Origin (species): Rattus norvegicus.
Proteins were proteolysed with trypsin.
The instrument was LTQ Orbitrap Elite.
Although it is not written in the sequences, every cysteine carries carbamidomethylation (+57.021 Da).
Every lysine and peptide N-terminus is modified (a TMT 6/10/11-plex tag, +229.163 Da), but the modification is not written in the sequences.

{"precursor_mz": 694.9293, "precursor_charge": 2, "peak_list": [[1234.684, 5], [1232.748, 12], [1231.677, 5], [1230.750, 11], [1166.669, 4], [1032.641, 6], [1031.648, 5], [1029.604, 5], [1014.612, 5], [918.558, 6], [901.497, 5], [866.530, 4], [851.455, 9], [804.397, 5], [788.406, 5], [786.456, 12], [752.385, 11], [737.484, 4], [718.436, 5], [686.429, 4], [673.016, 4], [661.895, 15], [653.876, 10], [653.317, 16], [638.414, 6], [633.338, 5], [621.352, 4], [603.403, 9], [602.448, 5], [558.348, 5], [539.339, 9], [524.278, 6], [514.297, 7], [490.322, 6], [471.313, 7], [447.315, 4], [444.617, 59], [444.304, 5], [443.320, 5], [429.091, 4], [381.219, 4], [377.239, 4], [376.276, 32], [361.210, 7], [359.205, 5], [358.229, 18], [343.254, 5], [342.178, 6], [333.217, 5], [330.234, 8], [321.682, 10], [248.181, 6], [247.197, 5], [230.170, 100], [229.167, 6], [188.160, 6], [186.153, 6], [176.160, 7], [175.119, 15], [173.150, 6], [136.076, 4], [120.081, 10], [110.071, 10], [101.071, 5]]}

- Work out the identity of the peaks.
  [(101.071, "Imm-Q"), (230.170, "tag ion"), (330.234, "a1"), (358.229, "b1"), (376.276, "y1"), (443.320, "a2"), (471.313, "b2"), (490.322, "y2"), (558.348, "b3"), (603.403, "y3"), (686.429, "prec-17(2+)"), (718.436, "y4"), (786.456, "b5"), (918.558, "y6"), (1014.612, "y7-17"), (1031.648, "y7")]

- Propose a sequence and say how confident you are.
  QLSLDINK
Est. probability: 0.99

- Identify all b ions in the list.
  b1, b2, b3 and b5.